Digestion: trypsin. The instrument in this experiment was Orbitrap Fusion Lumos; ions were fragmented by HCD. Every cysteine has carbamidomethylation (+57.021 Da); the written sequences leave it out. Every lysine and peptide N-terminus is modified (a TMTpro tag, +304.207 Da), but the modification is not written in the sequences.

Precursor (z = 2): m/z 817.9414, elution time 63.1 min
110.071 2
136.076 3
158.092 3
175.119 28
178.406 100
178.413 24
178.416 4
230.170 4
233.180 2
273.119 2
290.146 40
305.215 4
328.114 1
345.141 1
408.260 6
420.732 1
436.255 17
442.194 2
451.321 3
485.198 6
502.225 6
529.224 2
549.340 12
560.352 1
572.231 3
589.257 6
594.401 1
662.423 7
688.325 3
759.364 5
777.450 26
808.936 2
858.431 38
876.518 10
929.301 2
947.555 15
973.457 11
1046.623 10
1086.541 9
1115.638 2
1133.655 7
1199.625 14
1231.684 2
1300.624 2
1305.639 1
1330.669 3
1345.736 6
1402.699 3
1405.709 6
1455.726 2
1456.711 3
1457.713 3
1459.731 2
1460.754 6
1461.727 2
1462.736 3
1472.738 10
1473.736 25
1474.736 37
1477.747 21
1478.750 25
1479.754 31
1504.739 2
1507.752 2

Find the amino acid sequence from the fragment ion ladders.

Precursor at m/z 817.9414 and 2+, hence neutral mass 1633.868 Da.

Here is the y series, read from the C-terminus and starting from water plus a proton (19.018):
y1 175.119: +156.101 = R
y2 290.146: +115.027 = D
y4 502.225: +212.079 = a mass that would fit D + P
y5 589.257: +87.032 = S
y6 688.325: +99.068 = V
y7 759.364: +71.039 = A
y8 858.431: +99.067 = V
y9 973.457: +115.026 = D
y10 1086.541: +113.084 = L/I
y11 1199.625: +113.084 = L/I
Remainder from the last y ion to MH+: 435.25 = M with the terminal +304.21

Series: b; read from: N-terminus; start: a proton (1.007):
b1 436.255: +435.248 = M with the terminal +304.21
b2 549.340: +113.085 = L/I
b3 662.423: +113.083 = L/I
b4 777.450: +115.027 = D
b5 876.518: +99.068 = V
b6 947.555: +71.037 = A
b7 1046.623: +99.068 = V
b8 1133.655: +87.032 = S
b10 1345.736: +212.081 = a mass that would fit D + P
b11 1460.754: +115.018 = D
From the last b ion up to MH+ less water: 156.11 = R

Result: MLLDVAVS[gap 212.081]DR, incomplete where a mass is shown. I and L are not distinguished.

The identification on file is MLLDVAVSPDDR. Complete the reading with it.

212.081: PD, 212.080 by calculation
The whole peptide comes to 1633.867 Da, against 1633.868 measured.

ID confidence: 0.99
Peaks accounted for: y2 290.146, y8 858.431, y1 175.119, b4 777.450, b1 436.255, b6 947.555, y11 1199.625, b2 549.340, y9 973.457, b7 1046.623, b5 876.518, y10 1086.541, b8 1133.655, b3 662.423, a1 408.260, y4 502.225, y4-NH3 485.198, b10 1345.736, b11 1460.754, y5 589.257, y7 759.364, intact tag 305.215, y5-NH3 572.231, y1-NH3 158.092, y6 688.325, b8-H2O 1115.638, precursor-H2O++ 808.936, y2-NH3 273.119, internal-PDD 328.114